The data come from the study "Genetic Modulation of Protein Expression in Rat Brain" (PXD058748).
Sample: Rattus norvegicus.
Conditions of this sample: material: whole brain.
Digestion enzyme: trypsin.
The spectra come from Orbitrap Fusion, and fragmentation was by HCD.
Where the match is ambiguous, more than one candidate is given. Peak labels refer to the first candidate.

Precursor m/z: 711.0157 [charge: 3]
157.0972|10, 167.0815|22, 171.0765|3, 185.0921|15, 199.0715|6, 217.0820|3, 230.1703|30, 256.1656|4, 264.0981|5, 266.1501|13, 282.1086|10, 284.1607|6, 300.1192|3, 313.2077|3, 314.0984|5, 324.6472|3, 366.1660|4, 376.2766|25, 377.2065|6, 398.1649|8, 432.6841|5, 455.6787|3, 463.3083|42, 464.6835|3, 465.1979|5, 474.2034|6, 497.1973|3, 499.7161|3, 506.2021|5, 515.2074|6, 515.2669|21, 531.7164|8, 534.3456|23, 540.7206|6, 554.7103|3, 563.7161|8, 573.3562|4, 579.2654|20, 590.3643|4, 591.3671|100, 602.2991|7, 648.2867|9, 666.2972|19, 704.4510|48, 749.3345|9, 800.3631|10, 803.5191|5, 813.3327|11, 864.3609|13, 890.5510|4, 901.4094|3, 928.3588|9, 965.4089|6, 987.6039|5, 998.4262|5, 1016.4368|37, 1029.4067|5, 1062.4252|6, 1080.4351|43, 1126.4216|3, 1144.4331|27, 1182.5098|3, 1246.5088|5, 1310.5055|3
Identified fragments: 591.3671 y4, 704.4510 y5, 1080.4351 b8-64, 463.3083 y2, 230.1703 cleaved tag, 1144.4331 b8, 376.2766 y1, 534.3456 y3, 167.0815 int. PS-18, 515.2669 b3-64, 579.2654 b3, 666.2972 b4, 185.0921 int. PS, 864.3609 b6-64, 266.1501 int. PSV-18, 813.3327 b5, 157.0972 int. PS-28, 282.1086 int. DPS-18, 928.3588 b6, 648.2867 b4-18, 749.3345 b5-64, 602.2991 b4-64, 284.1607 int. PSV, 965.4089 b7-64, 199.0715 int. DT-18, 377.2065 b1, 1029.4067 b7, 987.6039 y8, 803.5191 y6, 573.3562 y4-18, 890.5510 y7, 217.0820 int. DT, 1126.4216 b8-18, 1310.5055 b10-18, 300.1192 int. DPS
Peptide call: (tmt)-M(ox)SDSM(ox)DTDPSVLGASK(tmt) - very high, 99%
Theoretical neutral mass: 2130.0226 Da | Matched intensity: 78% | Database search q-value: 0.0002 | Protein match: Ras-related protein Rab-3B (Rab3b, Q63941) | Residues: 187-202 | Taxon: Rattus norvegicus | Order taken from the database: S2-D3